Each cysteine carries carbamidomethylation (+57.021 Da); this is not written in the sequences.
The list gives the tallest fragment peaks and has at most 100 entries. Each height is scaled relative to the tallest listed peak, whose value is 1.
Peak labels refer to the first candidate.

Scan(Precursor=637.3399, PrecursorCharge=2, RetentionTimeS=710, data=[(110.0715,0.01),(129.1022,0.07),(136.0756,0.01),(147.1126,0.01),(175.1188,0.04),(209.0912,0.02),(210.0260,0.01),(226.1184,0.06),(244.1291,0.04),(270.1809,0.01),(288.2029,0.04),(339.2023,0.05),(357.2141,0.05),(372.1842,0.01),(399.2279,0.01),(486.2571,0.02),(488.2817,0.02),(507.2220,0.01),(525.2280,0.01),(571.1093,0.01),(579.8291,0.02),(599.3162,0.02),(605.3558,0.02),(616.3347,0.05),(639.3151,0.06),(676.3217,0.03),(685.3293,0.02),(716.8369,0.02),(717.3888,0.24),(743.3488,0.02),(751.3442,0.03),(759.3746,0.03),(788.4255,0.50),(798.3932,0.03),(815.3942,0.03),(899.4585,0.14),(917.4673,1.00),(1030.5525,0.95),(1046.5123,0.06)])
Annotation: 175.12 (y1) | 288.20 (y2) | 488.28 (y4) | 717.39 (y6) | 788.43 (y7) | 917.47 (y8) | 1030.55 (y9) | 579.83 (y10^2+) | 244.13 (b2) | 357.21 (b3) | 486.26 (b4) | 599.32 (y5-NH3) | 899.46 (y8-H2O) | 226.12 (b2-H2O) | 339.20 (b3-H2O)
Best hit: DKLEATQAEIR
Probability correct: 0.99
PTMs: none
Elemental formula: C53H92N16O20
Theoretical neutral mass: 1272.6674 Da
Mass error: -1.7 ppm
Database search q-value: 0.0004

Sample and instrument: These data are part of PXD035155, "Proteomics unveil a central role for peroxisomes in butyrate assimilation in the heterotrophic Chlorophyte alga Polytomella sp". Species sampled: Polytomella sp. SAG 198.80. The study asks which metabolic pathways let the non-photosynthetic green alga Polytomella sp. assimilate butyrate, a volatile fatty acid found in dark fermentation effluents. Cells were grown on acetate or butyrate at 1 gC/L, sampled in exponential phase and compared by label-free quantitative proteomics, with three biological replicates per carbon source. Recorded for this sample: strain: SAG 198.80; material: cells; medium: HAP medium with acetate (1 gC/L); time: exponential growth phase. Enzymatic digestion was performed using trypsin. Measured on Q Exactive HF.